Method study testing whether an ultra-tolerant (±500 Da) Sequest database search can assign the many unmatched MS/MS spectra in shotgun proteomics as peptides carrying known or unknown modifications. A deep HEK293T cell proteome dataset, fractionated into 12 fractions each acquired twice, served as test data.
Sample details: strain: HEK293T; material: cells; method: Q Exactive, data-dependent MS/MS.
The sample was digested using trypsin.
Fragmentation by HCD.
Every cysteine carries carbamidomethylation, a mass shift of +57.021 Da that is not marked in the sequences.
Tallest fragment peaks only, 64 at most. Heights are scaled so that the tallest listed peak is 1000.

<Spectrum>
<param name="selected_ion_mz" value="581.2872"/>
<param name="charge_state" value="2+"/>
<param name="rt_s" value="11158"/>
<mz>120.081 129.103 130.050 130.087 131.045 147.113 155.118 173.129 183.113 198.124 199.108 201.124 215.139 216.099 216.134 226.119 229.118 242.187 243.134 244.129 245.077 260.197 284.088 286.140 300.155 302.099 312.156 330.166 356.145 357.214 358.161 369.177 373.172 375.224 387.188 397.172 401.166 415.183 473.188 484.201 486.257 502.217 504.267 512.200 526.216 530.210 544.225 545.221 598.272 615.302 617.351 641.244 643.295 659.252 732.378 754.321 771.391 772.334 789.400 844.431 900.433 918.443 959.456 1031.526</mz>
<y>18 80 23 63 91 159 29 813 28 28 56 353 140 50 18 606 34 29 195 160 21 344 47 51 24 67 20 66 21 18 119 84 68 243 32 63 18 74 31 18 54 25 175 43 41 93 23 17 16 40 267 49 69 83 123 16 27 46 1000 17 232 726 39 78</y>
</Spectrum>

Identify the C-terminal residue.
That is lysine (K).

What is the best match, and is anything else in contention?
(+43.01)-SLEGDLEDLK
Probability correct: 0.99

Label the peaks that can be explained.
129.103 -> y1-18; 130.087 -> y1-17; 131.045 -> b1; 147.113 -> y1; 201.124 -> DL-28 internal; 215.139 -> LE-28 internal; 216.134 -> a2; 226.119 -> b2-18; 229.118 -> DL internal; 242.187 -> y2-18; 243.134 -> LE internal; 244.129 -> b2; 245.077 -> ED internal; 260.197 -> y2; 284.088 -> EGD-18 internal; 286.140 -> GDL internal; 300.155 -> LEG internal; 302.099 -> EGD internal; 357.214 -> y3-18; 358.161 -> DLE internal; 373.172 -> b3; 375.224 -> y3; 415.183 -> LEGD internal; 473.188 -> DLED internal; 486.257 -> y4-18; 504.267 -> y4; 545.221 -> b5; 617.351 -> y5; 732.378 -> y6; 771.391 -> y7-18; 789.400 -> y7; 900.433 -> y8-18; 918.443 -> y8; 1031.526 -> y9

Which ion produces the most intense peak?
Identity of m/z 789.400: y7 - the last 7 residues (GDLEDLK), charge 1+.

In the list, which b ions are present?
b1, b2, b3 and b5.

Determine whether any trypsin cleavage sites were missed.
It has none.

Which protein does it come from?
Lamin-B1 (LMNB1, P20700), residues 158 to 167.